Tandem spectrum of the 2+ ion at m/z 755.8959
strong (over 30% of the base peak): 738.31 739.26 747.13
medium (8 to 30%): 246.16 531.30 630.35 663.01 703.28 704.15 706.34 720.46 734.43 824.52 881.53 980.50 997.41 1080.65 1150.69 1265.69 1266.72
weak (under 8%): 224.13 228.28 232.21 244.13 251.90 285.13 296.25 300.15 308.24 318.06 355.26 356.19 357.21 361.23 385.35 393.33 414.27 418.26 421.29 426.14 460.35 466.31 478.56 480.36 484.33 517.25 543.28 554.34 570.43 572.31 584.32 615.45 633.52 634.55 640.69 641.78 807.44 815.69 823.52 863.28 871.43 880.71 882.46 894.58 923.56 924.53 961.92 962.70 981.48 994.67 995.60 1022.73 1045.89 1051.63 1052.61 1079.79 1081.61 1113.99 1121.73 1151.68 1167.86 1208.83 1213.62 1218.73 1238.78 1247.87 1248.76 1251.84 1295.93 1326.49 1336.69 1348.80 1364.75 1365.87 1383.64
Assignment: VSGGTDNHLVAVDVK
Estimated confidence: 99%
Also possible: -
Mods: none | Chemical formula: C64H107N19O23 | Precursor error: -1.0 ppm | Backbone bonds with an ion: 10 of 14 | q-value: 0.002 | Source protein: Serine hydroxymethyltransferase (glyA, A6QIV7) | Cleavage: one end was not made by the enzyme | Order not shown by the fragments: G3-D6, H8-L9
Peak identities:
747.13 precursor-H2O 2+
1265.69 b13
663.01 y13 2+
531.30 y5
980.50 b10
706.34 y14 2+
1150.69 b12
1266.72 b13 iso1
881.53 b9
246.16 y2
630.35 y6
880.71 y8
981.48 b10 iso1
994.67 y9
882.46 b9 iso1
1051.63 b11
1248.76 b13-NH3
995.60 y9 iso1
361.23 y3
1052.61 b11 iso1
1364.75 b14
1151.68 b12 iso1
517.25 b6
1365.87 b14 iso1
460.35 y4

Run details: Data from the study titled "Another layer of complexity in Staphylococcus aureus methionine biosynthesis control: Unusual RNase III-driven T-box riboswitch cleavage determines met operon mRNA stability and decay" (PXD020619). Organism(s): Staphylococcus aureus subsp. aureus str. Newman. Sample conditions: strain: Newman; material: cells; medium: chemically defined medium without methionine; treatment: methionine addition after methionine deprivation; dose: 10 mM methionine. Digestion was done with trypsin. Expect fragment mass errors of up to 0.5 m/z.